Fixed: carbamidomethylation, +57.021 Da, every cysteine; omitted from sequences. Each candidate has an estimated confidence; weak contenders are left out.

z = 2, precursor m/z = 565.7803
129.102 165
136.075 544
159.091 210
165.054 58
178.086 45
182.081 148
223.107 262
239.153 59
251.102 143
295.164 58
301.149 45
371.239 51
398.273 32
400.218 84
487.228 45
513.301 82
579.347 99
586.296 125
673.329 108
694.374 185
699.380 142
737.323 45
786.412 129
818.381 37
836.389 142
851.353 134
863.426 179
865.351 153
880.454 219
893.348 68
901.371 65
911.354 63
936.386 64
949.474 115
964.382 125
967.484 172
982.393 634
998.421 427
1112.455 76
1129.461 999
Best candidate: YSWDGKVLY (high, 99%)
Modifications: none
Elemental formula: C55H75N11O15
Mass error: +1.4 ppm
Explained intensity: 42%
Cleavages seen: 7 of 8
Protein match: Ral GTPase-activating protein subunit alpha-2 (RALGAPA2, Q2PPJ7)
Residues: 1470-1478
Order taken from the database: G5-K6
Peak assignments:
| m/z | ion |
|---|---|
| 136.08 | Y immonium |
| 159.09 | W immonium |
| 182.08 | y1 |
| 223.11 | a2 |
| 251.10 | b2 |
| 295.16 | y2 |
| 301.15 | internal DGK |
| 398.27 | internal GKVL |
| 400.22 | internal DGKV |
| 487.23 | internal WDGK |
| 579.35 | y5 |
| 694.37 | y6 |
| 737.32 | b6 |
| 818.38 | b7-H2O |
| 836.39 | b7 |
| 863.43 | y7-NH3 |
| 880.45 | y7 |
| 949.47 | b8 |
| 967.48 | y8 |

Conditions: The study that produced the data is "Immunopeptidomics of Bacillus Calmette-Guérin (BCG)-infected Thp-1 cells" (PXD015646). Sample conditions: organism: Homo sapiens infected with Mycobacterium bovis BCG; strain: THP-1; material: macrophage-like cells (PMA-differentiated); treatment: infection with BCG-GFP; extract: HLA class I-bound peptides (W6/32 immunoprecipitation); fraction: pooled odd HPLC fractions. The peptides under study were measured in the absence of a protease digestion step. Instrument used: Orbitrap Fusion Lumos.